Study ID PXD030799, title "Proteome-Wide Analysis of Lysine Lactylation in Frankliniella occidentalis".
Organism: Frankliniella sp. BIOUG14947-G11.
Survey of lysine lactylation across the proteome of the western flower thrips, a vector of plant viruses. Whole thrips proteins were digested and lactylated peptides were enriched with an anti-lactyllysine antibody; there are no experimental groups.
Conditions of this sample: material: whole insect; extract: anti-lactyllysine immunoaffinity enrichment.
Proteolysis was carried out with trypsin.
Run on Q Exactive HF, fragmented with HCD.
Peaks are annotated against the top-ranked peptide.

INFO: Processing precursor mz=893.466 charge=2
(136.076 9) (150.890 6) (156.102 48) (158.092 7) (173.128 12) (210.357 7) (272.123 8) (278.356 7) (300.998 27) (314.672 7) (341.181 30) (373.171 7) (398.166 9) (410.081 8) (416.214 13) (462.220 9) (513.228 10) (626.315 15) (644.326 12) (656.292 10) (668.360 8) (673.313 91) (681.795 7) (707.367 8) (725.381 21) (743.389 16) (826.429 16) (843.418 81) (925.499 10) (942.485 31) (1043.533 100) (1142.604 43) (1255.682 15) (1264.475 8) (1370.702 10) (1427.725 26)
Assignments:
  462.22 y4
  673.31 y6
  843.42 y8
  942.49 y9
  1043.53 y10
  1142.60 y11
  1255.68 y12
  1370.70 y13
  1427.73 y14
  416.21 b4
  644.33 b6
  743.39 b7
  656.29 y6-NH3
  341.18 b3-H2O
  513.23 b5-H2O
  626.32 b6-H2O
  725.38 b7-H2O
  826.43 b8-H2O
  925.50 b9-H2O
  373.17 internal K[+72.0211]GD
  398.17 internal PNGE
Candidates:
- GTK[+72.0211]GDLVTVGLPNGEEK - highly likely
Mods: lactylation on K3; Molecular formula: C76H128N20O29; Calculated monoisotopic mass: 1784.9156 Da; Bond coverage: 9 of 16; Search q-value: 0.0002; Source protein: Myosin heavy chain, muscle isoform X5 (LOC113201709, A0A9C6XQK9); Residues: 54-70; Observed mass: 1784.917 Da; Order not shown by the fragments: G1-K3, G10-L11, P12-N13, G14-K17